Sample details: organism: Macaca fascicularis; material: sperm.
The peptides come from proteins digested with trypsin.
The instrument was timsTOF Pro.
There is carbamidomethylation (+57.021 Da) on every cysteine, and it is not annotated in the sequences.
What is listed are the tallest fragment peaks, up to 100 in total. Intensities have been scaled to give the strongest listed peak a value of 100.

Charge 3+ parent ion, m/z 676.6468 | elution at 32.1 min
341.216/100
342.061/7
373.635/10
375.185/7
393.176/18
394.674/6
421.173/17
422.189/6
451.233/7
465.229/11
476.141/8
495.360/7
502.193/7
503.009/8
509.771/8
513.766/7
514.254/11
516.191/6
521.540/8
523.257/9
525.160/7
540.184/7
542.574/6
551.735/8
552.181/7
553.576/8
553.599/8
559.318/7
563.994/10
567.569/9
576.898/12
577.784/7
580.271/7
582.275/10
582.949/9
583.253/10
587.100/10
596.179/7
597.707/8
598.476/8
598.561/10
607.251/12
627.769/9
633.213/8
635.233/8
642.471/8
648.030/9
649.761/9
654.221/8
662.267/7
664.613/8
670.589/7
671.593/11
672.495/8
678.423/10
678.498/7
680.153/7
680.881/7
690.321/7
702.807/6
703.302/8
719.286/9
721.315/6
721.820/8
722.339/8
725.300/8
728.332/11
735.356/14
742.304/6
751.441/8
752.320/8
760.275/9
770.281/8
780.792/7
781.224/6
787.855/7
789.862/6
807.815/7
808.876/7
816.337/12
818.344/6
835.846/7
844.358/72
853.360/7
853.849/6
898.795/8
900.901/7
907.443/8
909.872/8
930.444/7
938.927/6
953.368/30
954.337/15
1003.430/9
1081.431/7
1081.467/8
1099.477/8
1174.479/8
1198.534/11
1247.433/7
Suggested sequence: (pyro)-ETAHWKPPPWNDMDPPK
Confidence: outside chance, 30%
Peak assignments: 341.22 y3+; 421.17 b4+; 465.23 b8++; 476.14 int(NDMD); 513.77 b9++; 582.28 y14+++; 607.25 b5+; 721.32 b12++; 721.82 b12++ iso1; 735.36 b6+; 816.34 y7+; 835.85 b14-NH3++; 844.36 b14++; 1081.47 y9-H2O+; 1099.48 y9+